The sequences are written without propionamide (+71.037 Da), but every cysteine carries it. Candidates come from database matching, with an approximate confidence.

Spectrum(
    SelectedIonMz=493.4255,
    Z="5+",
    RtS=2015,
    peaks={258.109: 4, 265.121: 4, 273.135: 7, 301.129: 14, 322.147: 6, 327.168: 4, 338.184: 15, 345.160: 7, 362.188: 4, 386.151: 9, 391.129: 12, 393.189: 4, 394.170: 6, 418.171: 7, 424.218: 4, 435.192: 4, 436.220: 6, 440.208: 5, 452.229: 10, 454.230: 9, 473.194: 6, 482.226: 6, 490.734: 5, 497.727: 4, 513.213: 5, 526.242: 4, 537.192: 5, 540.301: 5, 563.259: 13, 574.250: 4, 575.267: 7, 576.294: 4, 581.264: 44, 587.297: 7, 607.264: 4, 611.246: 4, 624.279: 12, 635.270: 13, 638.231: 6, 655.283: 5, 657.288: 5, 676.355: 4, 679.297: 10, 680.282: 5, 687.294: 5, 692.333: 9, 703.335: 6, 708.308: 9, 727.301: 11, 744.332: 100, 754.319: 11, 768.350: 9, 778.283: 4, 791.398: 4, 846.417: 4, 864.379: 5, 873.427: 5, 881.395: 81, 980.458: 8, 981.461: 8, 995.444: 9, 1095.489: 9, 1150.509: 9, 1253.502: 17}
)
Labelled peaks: y2 338.184 | y3 452.229 | y4 581.264 | y5 744.332 | y6 881.395 | y7 980.458 | y7^2+ 490.734 | y8 1095.489 | y9^2+ 635.270 | b3 386.151 | b5 638.231 | b7^2+ 440.208 | b8^2+ 497.727 | y3-NH3 435.192 | y4-H2O 563.259 | y5-NH3 727.301 | y6-NH3 864.379 | y7-NH3^2+ 482.226 | int HY-CO 273.135 | int HY 301.129 | int TCD 391.129 | int M[+15.9949]HDL 513.213 | int HM[+15.9949]HD 537.192 | y7 isotope 981.461
Best hit: THM[+15.9949]HDLKDVTCDVHYENYR (almost certain)
Modified residues: oxidation on M3 | Chemical formula: C104H155N31O35S2 | Mass error: +6.8 ppm | Intensity explained: 61% | Cleavages seen: 12 of 18 | Protein match: Septin-5 (SEPTIN5, Q99719) | Organism: Homo sapiens | Order not fixed by the main ion series: T1-M3, H4-D5, L6-K7, V9-T10, Y18-R19

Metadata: Derived from Homo sapiens. Experimental condition: material: cerebral cortex; clinical group: Alzheimer disease; extract: sarkosyl-insoluble fraction. Protein cleavage by trypsin. Instrument: timsTOF Pro.